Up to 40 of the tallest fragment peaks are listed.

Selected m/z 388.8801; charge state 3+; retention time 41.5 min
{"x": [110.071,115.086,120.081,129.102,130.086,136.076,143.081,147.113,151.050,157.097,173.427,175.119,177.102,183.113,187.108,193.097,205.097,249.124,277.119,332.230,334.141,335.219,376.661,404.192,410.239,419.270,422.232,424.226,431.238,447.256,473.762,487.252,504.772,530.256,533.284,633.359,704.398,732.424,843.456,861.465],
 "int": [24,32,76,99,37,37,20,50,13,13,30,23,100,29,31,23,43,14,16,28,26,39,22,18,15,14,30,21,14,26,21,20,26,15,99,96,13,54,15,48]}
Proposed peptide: VGFEVK(cm)DGKK (confidence 75%)
Measured neutral mass: 1163.618 Da
Explained peaks:
immonium F: 120.081
a2: 129.102
y1-NH3: 130.086
y1: 147.113
b2: 157.097
int GF-CO: 177.102
int GF: 205.097
int FE-CO: 249.124
int FE: 277.119
y3: 332.230
int GFE: 334.141
y7-H2O++: 422.232
y7++: 431.238
y4: 447.256
int K(cm)DGK: 487.252
y8++: 504.772
y9++: 533.284
y5: 633.359
y6: 732.424
y7-H2O: 843.456
y7: 861.465

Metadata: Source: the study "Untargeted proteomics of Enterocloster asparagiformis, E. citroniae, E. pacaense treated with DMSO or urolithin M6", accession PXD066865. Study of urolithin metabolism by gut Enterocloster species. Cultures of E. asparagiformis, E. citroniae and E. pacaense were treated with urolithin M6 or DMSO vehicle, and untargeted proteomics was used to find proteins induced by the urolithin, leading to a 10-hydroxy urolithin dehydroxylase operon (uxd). Recorded for this sample: material: cell lysate; treatment: vehicle (DMSO); time: 4 h. Proteolysis: trypsin. Spectrometer: Orbitrap Fusion.